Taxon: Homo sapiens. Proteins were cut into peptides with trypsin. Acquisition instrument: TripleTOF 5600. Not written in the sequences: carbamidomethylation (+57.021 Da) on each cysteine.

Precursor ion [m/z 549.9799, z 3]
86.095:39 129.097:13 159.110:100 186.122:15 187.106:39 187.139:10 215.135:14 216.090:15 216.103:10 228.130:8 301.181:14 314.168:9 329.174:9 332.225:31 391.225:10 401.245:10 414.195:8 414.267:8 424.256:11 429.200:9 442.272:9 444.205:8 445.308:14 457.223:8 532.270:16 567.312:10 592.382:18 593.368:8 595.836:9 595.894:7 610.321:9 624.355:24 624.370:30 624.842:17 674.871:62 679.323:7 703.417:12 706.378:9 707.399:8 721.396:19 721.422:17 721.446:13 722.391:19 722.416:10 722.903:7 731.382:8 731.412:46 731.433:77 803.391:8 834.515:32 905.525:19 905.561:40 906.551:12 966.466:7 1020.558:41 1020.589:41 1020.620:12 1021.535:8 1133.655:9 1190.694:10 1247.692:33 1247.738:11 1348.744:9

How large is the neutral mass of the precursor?
Subtract 1.00728 from the m/z and multiply the result by 3: 1646.918 Da.

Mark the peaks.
{"y3": 332.225, "y4": 445.308, "y5": 592.382, "y6": 721.422, "y7": 834.515, "y8": 905.561, "y9": 1020.558, "y10": 1133.655, "y11": 1190.694, "y11++": 595.836, "y12": 1247.692, "y12++": 624.355, "y13": 1348.744, "y13++": 674.871, "y14++": 731.412, "b2": 187.106, "b4": 401.245, "y6-H2O": 703.417, "y14-H2O++": 722.416, "y14-NH3++": 722.903, "a2": 159.110, "GK internal": 186.122, "ALE internal": 314.168, "DALE internal": 429.200, "imm L/I": 86.095}

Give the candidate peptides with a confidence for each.
SVLTGGLDALEFIGKK (99%)

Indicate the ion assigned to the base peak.
Peak m/z 159.110 -> a2: the first 2 residues (SV), charge 1+, minus CO.

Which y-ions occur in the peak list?
y3, y4, y5, y6, y7, y8, y9, y10, y11, y12, y13 and y14.